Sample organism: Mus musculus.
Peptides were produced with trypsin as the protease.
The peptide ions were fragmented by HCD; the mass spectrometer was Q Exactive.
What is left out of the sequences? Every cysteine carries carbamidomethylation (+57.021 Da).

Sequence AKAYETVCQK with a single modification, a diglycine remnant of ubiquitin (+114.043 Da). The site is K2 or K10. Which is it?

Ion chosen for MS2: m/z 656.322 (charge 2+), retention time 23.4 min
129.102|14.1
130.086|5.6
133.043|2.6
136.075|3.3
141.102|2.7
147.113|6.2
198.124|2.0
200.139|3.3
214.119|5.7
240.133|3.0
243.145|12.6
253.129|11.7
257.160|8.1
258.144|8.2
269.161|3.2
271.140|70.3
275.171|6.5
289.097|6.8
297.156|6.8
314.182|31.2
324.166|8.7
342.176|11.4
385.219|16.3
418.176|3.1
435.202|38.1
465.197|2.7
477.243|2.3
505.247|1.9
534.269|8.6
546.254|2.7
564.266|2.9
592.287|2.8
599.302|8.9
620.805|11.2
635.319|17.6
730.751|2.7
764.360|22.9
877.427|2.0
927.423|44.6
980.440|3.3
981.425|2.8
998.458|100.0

The site that agrees with y3+ at 435.202, y7+ at 927.423 and y8+ at 998.458 is K2 and not K10. It sits on K2: AK[GG]AYETVCQK.

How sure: confident, 99%
Explained peaks: 998.458 -> y8+, 927.423 -> y7+, 435.202 -> y3+, 314.182 -> b2+, 764.360 -> y6+, 635.319 -> y5+, 385.219 -> b3+, 129.102 -> y1-H2O+, 620.805 -> y9++, 534.269 -> y4+, 258.144 -> y2-NH3+, 257.160 -> y2-H2O+, 297.156 -> b2-NH3+, 289.097 -> int(CQ), 275.171 -> y2+, 147.113 -> y1+, 130.086 -> y1-NH3+, 980.440 -> y8-H2O+, 136.075 -> imm(Y), 418.176 -> y3-NH3+, 981.425 -> y8-NH3+, 465.197 -> int(AYET), 133.043 -> imm(C(cam)), 477.243 -> int(K[GG]AY)